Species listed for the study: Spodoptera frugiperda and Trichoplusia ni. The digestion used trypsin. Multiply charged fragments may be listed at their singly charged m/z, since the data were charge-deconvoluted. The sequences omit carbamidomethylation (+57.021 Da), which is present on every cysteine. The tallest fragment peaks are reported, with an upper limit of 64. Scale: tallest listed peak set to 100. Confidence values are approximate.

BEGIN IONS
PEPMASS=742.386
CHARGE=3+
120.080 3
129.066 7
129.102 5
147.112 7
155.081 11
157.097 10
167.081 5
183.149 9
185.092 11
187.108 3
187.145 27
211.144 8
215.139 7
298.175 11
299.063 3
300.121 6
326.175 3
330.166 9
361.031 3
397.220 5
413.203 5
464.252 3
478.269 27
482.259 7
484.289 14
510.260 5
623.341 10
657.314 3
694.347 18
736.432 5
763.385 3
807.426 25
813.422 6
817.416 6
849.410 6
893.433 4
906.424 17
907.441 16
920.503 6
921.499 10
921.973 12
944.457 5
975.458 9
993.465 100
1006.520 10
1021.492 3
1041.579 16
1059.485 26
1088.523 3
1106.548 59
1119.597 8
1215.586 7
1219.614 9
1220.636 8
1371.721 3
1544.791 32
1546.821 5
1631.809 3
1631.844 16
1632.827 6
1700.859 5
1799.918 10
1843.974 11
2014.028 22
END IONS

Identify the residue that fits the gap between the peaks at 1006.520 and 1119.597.
The peaks are 113.077 apart, matching leucine or isoleucine (L/I) with residue mass 113.084.

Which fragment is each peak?
147.112 y_1 +K
484.289 y_4 +HTV
849.410 y_7 +SYD
906.424 y_8 +G
993.465 y_9 +S
1106.548 y_10 +L
1219.614 y_11 +I
1544.791 y_14 +PDI
1631.844 y_15 +S
921.499 y_17²⁺ +PI
129.066 b_2 +AG
893.433 b_10
1006.520 b_11 +I
1119.597 b_12 +I
129.102 y_1-H2O
975.458 y_9-H2O
1088.523 y_10-H2O
157.097 int. PS-CO
167.081 int. PS-H2O
183.149 int. PI-CO
185.092 int. PS
211.144 int. PI
298.175 int. SPI
300.121 int. SPD
413.203 int. ISPD
482.259 int. PSPIS
623.341 int. PISPDI

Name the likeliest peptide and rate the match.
{"AGAPSPISPDIILSGSYDHTVK": "99%"}